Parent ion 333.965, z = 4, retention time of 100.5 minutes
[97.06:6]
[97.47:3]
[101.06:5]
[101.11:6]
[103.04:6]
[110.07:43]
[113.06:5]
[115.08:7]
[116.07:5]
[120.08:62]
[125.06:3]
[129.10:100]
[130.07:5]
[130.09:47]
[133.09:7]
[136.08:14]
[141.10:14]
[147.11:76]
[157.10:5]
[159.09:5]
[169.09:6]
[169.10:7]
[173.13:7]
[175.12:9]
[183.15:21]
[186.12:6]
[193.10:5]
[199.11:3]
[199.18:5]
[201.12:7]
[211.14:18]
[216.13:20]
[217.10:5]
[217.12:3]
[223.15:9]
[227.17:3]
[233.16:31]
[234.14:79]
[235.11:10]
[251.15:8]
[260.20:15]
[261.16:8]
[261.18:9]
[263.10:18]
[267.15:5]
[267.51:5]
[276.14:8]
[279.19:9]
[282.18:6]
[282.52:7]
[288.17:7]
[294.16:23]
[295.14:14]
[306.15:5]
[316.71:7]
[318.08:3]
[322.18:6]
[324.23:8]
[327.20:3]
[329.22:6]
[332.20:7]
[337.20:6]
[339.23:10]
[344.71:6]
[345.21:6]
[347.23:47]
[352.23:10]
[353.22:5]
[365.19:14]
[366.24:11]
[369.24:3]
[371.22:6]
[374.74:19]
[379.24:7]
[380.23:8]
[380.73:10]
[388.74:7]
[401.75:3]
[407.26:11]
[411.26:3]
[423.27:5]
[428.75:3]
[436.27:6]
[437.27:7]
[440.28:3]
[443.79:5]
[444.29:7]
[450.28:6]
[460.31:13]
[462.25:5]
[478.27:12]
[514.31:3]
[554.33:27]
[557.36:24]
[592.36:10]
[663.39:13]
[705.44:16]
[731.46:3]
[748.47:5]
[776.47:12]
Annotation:
147.11  y1 +K
234.14  y2 +S
347.23  y3 +L
460.31  y4 +L
557.36  y5 +P
279.19  y5(2+)
369.24  y9(3+)
365.19  b4
478.27  b5 +I
663.39  b6 +K[Carbamidomethyl]
332.20  b6(2+)
776.47  b7 +L
388.74  b7(2+)
437.27  b8(2+) +P
129.10  y1-H2O
130.09  y1-NH3
216.13  y2-H2O
217.12  y2-NH3
329.22  y3-H2O
380.23  b7-NH3(2+)
428.75  b8-NH3(2+)
337.20  a4
450.28  a5
294.16  int(GVH)
324.23  int(LPL)
411.26  int(PLLS)
436.27  int(HIK[Carbamidomethyl])
101.11  K immonium
110.07  H immonium
Proposed peptides:
* AGVHIK[Carbamidomethyl]LPLLSK - 0.80

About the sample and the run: This sample is of Mus musculus origin. Experimental condition: genotype: wild type. Proteins were cut into peptides with trypsin. Peptides were fragmented with HCD and the spectra were recorded on Q Exactive Plus.